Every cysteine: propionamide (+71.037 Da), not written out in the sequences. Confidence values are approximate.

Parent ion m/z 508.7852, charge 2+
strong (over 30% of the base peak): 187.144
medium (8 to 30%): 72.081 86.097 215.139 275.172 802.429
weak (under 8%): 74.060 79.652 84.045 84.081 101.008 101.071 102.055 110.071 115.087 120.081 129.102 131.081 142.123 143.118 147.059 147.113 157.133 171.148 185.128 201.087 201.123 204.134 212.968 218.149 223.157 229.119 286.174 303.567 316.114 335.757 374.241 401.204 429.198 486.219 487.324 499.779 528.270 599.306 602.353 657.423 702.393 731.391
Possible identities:
1) TIAEDIVAGK, probability 99%
Modified residues: none
Elemental formula: C44H77N11O16
Calculated monoisotopic mass: 1015.5550 Da
Precursor neutral mass: 1015.556 Da
Order not shown by the fragments: T1-I2
Labelled peaks: y1 147.113 | y2 204.134 | y3 275.172 | y4 374.241 | y5 487.324 | y6 602.353 | y7 731.391 | y8 802.429 | b2 215.139 | b3 286.174 | y1-18 129.102 | a1 74.060 | a2 187.144 | precursor-18^2 499.779 | internal-IA-28 157.133 | internal-IA 185.128 | internal-AE 201.087 | internal-DI-28 201.123 | internal-DI 229.119 | internal-AED 316.114 | internal-IAED 429.198 | imm. V 72.081 | imm. E-18 84.045 | imm. K-17 84.081 | imm. L/I 86.097 | imm. E 102.055

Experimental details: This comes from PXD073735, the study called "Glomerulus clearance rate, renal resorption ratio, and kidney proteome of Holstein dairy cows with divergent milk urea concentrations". The sample analysed here came from Bos taurus. The digestion used trypsin. The instrument used was Q Exactive HF.